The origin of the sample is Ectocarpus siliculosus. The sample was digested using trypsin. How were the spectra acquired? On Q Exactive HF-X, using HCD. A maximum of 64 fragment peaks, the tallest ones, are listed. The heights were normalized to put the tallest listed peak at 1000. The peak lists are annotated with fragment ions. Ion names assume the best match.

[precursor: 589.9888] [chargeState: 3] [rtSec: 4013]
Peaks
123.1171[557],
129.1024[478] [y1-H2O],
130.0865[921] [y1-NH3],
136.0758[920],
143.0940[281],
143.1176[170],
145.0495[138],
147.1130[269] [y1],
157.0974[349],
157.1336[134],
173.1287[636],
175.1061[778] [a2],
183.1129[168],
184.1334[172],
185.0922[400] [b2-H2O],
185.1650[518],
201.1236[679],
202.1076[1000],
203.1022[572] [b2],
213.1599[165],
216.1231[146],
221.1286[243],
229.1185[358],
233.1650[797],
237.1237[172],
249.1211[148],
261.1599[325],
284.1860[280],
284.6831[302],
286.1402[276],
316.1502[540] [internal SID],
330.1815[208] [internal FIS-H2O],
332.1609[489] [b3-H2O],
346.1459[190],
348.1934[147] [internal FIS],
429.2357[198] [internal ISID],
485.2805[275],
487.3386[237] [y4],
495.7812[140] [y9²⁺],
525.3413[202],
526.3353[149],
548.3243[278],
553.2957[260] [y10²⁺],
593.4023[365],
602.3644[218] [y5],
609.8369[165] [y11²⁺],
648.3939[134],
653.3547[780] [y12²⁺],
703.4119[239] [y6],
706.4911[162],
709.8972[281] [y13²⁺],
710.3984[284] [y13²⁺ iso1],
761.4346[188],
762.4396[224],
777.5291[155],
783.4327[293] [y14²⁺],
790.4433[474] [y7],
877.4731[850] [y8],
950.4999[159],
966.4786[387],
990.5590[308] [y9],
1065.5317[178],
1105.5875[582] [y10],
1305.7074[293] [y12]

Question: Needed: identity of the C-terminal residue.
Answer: Lysine, symbol K.

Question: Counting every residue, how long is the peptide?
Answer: It has 16 residues.

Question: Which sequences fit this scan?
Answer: TTFISIDLSSTDAIRK - secure, 99%

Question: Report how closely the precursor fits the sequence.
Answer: From the calculated m/z, 589.9878, an error of +1.8 ppm follows.